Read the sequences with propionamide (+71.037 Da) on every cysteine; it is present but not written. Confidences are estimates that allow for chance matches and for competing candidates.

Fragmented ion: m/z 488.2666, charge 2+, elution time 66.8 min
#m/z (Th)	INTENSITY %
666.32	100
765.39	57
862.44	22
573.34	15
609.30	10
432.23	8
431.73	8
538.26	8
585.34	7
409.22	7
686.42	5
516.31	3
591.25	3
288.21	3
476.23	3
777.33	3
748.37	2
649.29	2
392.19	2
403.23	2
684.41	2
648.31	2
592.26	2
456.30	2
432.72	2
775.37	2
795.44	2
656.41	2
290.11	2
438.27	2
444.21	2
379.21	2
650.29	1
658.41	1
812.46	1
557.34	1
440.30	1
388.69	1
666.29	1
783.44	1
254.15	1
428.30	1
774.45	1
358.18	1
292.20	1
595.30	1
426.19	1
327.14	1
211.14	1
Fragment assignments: y3+ 409.22; y4+ 538.26; y5+ 609.30; y6+ 666.32; y7+ 765.39; y8+ 862.44; y8++ 431.73; b2+ 211.14; b5+ 438.27; y3-NH3+ 392.19; y5-NH3+ 592.26; y6-H2O+ 648.31; y6-NH3+ 649.29; y7-NH3+ 748.37; b3-H2O+ 292.20; int PVG 254.15; y8++ 13C 432.23
Best candidate: LPVGAESFR (confidence 0.99)
Mods: none
Calculated monoisotopic mass: 974.5185 Da
Explained intensity: 75%
Cleavages seen: 6 of 8
Measured neutral mass: 974.519 Da
Peptide ends: one end was not made by the enzyme

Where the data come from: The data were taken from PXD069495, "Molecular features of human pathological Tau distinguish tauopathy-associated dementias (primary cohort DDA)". The sample was taken from Homo sapiens. Protease used: trypsin. Instrument used: timsTOF Pro.